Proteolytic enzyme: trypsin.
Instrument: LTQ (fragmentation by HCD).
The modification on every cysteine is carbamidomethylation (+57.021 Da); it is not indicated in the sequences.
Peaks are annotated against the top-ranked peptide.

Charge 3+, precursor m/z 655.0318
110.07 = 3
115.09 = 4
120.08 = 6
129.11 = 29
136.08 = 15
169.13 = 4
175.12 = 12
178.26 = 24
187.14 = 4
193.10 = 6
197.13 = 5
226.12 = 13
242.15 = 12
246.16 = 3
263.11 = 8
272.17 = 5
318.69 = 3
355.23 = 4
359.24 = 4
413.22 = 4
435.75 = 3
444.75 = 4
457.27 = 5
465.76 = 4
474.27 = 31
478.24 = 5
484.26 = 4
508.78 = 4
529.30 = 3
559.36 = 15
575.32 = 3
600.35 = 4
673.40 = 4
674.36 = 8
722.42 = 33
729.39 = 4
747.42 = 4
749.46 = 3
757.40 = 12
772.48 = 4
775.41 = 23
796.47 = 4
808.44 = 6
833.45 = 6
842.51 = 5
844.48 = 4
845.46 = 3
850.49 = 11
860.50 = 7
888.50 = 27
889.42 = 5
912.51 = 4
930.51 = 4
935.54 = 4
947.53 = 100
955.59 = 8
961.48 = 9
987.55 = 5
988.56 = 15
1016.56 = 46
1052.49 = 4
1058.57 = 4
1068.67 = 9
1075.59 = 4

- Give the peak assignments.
  y1+ +R 175.12; y2+ +A 246.16; y3+ +L 359.24; y5+ +SL 559.36; y6+ +Y 722.42; y7+ +Q 850.49; y8+ +P 947.53; y8++ 474.27; y9+ +Q 1075.59; b4+ 478.24; b6+ +PV 674.36; b7+ +T 775.41; b8+ +L 888.50; b8++ 444.75; b9+ +Q 1016.56; b9++ 508.78; y7-NH3+ 833.45; y8-NH3+ 930.51; y8-NH3++ 465.76; y9-NH3+ 1058.57; y9-H2O++ 529.30; b7-H2O+ 757.40; b8-H2O++ 435.75; a2+ 193.10; a7+ 747.42; a8+ 860.50; a9+ 988.56; internal-PV-CO 169.13; internal-PV 197.13; internal-QP 226.12; internal-LQ 242.15; imm(Y) 136.08

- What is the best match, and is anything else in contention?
  GYTRPVTLQPQYSLLAR
Certainty: 0.99

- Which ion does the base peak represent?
  The peak at m/z 947.53 is the ion y8+, which here means the last 8 residues (PQYSLLAR), charge 1+.

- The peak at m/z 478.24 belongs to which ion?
  It is b4+ at m/z 478.24: the first 4 residues (GYTR), charge 1+.

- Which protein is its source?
  Probable oxidoreductase protein (RHE_PE00404, Q2K142), residues 170 to 186.

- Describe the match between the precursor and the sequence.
  Since the calculated m/z is 655.0302, the error works out to +2.5 ppm.